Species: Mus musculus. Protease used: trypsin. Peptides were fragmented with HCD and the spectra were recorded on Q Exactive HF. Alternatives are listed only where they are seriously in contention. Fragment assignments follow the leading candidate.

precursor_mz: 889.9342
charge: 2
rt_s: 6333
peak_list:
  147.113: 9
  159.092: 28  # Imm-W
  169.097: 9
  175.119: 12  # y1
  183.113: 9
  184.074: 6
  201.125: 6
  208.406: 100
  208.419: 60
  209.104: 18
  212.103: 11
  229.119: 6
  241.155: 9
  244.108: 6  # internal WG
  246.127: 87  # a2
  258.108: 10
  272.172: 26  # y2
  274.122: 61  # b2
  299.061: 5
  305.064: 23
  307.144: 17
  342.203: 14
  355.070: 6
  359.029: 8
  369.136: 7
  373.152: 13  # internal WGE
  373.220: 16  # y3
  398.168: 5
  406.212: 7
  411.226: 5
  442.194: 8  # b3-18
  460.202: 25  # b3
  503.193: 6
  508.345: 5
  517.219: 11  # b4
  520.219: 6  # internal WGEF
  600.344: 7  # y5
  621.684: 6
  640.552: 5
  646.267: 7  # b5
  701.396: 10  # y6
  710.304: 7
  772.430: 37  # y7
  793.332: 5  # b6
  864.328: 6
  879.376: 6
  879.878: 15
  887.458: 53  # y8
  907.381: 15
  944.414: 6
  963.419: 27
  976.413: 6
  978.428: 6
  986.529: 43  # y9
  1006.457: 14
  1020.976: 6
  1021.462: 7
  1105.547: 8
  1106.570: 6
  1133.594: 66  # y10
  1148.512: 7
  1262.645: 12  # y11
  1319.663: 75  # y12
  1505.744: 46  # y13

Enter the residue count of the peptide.
The peptide is 15 residues long.

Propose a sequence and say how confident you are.
C[+57.0215]LWGEFVDATNLTPR (near certain)

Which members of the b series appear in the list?
b2, b3, b4, b5 and b6.

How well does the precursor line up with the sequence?
Theory gives m/z 889.9302; the error is then +4.5 ppm.

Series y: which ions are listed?
y1, y2, y3, y5, y6, y7, y8, y9, y10, y11, y12 and y13.